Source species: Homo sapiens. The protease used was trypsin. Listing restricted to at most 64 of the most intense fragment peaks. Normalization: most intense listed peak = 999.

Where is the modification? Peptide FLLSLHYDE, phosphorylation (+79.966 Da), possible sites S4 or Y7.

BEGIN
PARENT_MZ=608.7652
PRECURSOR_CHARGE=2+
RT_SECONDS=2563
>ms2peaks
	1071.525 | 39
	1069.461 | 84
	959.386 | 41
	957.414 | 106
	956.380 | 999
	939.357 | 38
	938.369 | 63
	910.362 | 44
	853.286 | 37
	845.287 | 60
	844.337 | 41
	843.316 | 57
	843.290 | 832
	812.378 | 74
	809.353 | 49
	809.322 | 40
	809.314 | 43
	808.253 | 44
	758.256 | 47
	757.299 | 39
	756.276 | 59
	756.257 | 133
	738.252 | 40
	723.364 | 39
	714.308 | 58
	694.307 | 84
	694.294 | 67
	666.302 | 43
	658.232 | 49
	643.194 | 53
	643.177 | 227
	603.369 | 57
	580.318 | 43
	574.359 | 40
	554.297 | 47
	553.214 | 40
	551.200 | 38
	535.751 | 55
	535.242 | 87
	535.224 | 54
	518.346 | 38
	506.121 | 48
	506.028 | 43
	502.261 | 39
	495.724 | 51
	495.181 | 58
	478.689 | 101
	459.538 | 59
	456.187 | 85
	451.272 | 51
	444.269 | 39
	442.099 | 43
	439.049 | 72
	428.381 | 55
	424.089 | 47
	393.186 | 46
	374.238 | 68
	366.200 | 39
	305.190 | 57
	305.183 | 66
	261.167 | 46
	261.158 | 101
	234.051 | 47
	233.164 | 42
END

Take y3 at 506.121, y4 at 643.177 and y5 at 756.257: this evidence fits Y7 and not S4. Site: Y7. Peptide: FLLSLHY(+79.97)DE.

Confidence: probable, 90%
Peak annotations: 506.12 y3 | 643.18 y4 | 756.26 y5 | 843.29 y6 | 956.38 y7 | 478.69 y7++ | 261.16 b2 | 374.24 b3 | 574.36 b5 | 1069.46 b8 | 535.24 b8++ | 738.25 y5-H2O | 938.37 y7-H2O | 233.16 a2